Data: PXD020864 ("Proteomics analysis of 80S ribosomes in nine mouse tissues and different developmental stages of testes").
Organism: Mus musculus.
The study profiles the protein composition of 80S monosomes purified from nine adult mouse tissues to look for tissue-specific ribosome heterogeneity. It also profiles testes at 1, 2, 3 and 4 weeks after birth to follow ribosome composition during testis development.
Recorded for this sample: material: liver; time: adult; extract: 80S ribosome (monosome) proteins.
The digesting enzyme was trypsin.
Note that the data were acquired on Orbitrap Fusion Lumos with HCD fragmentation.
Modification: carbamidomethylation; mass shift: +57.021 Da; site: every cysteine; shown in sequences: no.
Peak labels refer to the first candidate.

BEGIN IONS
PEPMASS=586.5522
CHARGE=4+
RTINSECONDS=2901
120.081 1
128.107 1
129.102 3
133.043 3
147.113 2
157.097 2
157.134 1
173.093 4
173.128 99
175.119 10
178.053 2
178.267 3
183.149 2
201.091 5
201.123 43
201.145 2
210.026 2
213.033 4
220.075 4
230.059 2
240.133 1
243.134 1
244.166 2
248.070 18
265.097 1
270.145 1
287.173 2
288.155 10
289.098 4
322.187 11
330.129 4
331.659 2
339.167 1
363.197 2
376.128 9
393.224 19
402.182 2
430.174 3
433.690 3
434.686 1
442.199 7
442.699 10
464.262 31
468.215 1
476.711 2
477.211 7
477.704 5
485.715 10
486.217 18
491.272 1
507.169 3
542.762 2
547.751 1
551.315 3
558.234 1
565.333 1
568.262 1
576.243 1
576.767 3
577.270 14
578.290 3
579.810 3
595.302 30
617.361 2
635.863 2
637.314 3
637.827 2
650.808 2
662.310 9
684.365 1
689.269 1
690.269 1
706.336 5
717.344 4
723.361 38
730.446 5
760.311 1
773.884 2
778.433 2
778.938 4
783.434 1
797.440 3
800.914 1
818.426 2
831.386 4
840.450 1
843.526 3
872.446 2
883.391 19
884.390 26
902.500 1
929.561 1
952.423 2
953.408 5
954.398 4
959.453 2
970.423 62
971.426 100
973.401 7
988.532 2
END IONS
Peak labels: y13 2+ at 717.344 | y15 2+ at 831.386 | y1-H2O at 129.102 | imm(C(cam)) at 133.043 | y12 2+ at 637.314 | b5-H2O at 551.315 | b7 at 797.440 | y11 2+ at 579.810 | y14 2+ at 773.884 | y1 at 147.113 | y8 at 902.500 | b2-H2O at 240.133
Assignment: EKTPLIDLCDGQAEQAAKVEK, 0.90
Modifications: only the fixed ones; Calculated monoisotopic mass: 2342.1788 Da; Precursor mass error: +0.4 ppm; Cleavages seen: 7 of 20; Species: Mus musculus; Precursor neutral mass: 2342.180 Da; Order not shown by the fragments: E1-I6, G11-A13, E14-E20
Further peaks fit a co-eluting peptide: SLSCQMAAFR (2+), giving y1 at 175.119 | b2 at 201.123 | b3 at 288.155 | y2 at 322.187 | y3 at 393.224 | y4 at 464.262 | b5 at 576.243 | y5 at 595.302 | y6 at 723.361 | y7 at 883.391 | y8 at 970.423